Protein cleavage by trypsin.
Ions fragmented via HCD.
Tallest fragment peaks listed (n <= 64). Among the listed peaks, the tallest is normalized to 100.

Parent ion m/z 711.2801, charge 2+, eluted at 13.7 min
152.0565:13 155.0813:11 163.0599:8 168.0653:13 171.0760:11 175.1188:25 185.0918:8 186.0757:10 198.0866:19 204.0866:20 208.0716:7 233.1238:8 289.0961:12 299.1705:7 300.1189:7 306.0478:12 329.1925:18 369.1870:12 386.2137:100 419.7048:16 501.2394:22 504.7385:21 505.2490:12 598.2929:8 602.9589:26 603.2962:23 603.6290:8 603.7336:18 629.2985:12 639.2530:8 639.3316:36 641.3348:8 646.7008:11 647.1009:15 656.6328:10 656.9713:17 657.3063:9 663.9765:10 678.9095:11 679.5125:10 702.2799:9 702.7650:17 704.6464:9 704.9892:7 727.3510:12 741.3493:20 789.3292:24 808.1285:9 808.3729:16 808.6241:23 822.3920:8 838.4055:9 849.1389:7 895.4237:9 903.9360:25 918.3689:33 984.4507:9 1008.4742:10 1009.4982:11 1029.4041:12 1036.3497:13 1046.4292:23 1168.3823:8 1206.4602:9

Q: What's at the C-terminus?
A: R, arginine.

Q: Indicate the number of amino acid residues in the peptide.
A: Peptide length = 12 residues.

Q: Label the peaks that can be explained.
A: y1 +R (175.1188), y3 +PN (386.2137), y4 +D (501.2394), y5 +Q (629.2985), y6 +C(+57.02) (789.3292), y7 +E (918.3689), y8 +Q (1046.4292), y9 +C(+57.02) (1206.4602), y9 2+ (603.7336), y10 2+ +A (639.2530), b9 (1036.3497), y3-NH3 (369.1870), y8-NH3 (1029.4041), b3-H2O (198.0866), p-H2O 2+ (702.2799), p-NH3 2+ (702.7650)

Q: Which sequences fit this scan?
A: GSAC(+57.02)QEC(+57.02)QDPNR
Estimated probability: 0.99
Runners-up: none close

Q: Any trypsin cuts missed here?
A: None present.

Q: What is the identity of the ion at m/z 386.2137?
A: The ion y3 gives the peak at m/z 386.2137; it corresponds to the last 3 residues (PNR), charge 1+.